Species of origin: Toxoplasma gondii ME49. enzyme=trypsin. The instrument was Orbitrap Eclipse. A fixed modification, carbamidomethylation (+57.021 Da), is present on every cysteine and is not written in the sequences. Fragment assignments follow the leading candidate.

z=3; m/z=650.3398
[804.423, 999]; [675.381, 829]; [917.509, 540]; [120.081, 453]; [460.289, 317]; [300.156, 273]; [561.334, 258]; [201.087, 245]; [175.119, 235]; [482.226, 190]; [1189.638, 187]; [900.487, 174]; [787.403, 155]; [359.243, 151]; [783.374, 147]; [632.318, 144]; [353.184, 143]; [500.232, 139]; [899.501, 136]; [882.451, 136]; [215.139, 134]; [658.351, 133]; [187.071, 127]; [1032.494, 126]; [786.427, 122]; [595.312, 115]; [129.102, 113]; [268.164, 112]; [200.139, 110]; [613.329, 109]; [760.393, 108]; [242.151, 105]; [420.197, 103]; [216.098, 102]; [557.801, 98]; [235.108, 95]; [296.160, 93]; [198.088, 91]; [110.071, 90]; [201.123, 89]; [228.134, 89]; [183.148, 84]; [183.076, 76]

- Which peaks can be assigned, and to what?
  175.119,y1 +R
359.243,y3 +AL
460.289,y4 +T
561.334,y5 +T
675.381,y6 +N
804.423,y7 +E
917.509,y8 +L
1189.638,y11 +GSQ
595.312,y11^2
201.087,b2 +EA
500.232,b5 +LGE
613.329,b6 +I
760.393,b7 +F
1032.494,b10 +GSQ
658.351,y6-NH3
787.403,y7-NH3
899.501,y8-H2O
900.487,y8-NH3
557.801,y10-H2O^2
183.076,b2-H2O
296.160,b3-H2O
353.184,b4-H2O
482.226,b5-H2O
187.071,internal GE
198.088,internal SQ-H2O
216.098,internal SQ
242.151,internal QL
300.156,internal LGE
120.081,imm(F)

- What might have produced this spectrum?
  1) EALGEIFGSQLENTTALR [confident, 99%]